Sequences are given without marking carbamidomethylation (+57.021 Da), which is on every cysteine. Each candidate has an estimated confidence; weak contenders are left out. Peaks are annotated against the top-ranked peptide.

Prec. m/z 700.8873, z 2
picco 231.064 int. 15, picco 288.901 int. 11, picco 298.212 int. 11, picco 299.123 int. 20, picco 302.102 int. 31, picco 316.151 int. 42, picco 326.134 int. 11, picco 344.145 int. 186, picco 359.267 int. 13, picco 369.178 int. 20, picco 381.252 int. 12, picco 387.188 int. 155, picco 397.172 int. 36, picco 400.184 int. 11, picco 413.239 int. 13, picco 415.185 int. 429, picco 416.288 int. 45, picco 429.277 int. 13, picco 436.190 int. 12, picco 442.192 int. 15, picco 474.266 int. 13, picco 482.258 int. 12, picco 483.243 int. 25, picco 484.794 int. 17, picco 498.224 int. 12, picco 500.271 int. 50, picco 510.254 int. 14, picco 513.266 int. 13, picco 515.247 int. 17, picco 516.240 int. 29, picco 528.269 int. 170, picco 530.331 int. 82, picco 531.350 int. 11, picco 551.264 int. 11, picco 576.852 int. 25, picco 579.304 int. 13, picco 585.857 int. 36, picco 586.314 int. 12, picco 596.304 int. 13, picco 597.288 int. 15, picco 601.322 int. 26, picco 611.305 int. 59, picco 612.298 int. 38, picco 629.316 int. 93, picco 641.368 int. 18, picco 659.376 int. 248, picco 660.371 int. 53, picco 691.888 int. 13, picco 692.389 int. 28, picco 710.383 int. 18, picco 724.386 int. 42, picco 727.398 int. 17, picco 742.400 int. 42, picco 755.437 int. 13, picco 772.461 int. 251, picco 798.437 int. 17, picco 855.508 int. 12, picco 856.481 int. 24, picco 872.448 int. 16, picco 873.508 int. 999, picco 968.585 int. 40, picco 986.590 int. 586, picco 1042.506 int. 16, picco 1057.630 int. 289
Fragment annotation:
- 359.267: y3 +VLK
- 416.288: y4 +G
- 530.331: y5 +N
- 659.376: y6 +E
- 772.461: y7 +L
- 873.508: y8 +T
- 986.590: y9 +I
- 1057.630: y10 +A
- 585.857: y11 2+ +L
- 231.064: b2 +N[+0.9840]D
- 344.145: b3 +L
- 415.185: b4 +A
- 528.269: b5 +I
- 629.316: b6 +T
- 742.400: b7 +L
- 1042.506: b10 +ENG
- 641.368: y6-H2O
- 755.437: y7-NH3
- 856.481: y8-NH3
- 968.585: y9-H2O
- 484.794: y9-H2O 2+
- 576.852: y11-H2O 2+
- 326.134: b3-H2O
- 397.172: b4-H2O
- 510.254: b5-H2O
- 611.305: b6-H2O
- 724.386: b7-H2O
- 316.151: a3
- 387.188: a4
- 500.271: a5
- 601.322: a6
- 691.888: precursor-H2O 2+
- 298.212: internal-LAI
- 400.184: internal-ENGV
- 413.239: internal-DLAI
First choice: N[+0.9840]DLAITLENGVLK
Confidence in the match: 99%
Formula: C61H105N15O22
Monoisotopic mass: 1399.7559 Da
Precursor error: +3.0 ppm
Source protein: Cell wall protein PIR5 (BOH78_2721, A0A099P456)
Position in protein: 183-195
Protein's organism: Pichia kudriavzevii
Residues the ladder does not order: N1-D2, V11-K13

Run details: The study's record names Pichia kudriavzevii and Pichia kluyveri. Sample details: material: cells from culture; treatment: mono-culture. Enzyme: trypsin. Mass spectrometer used: timsTOF Pro.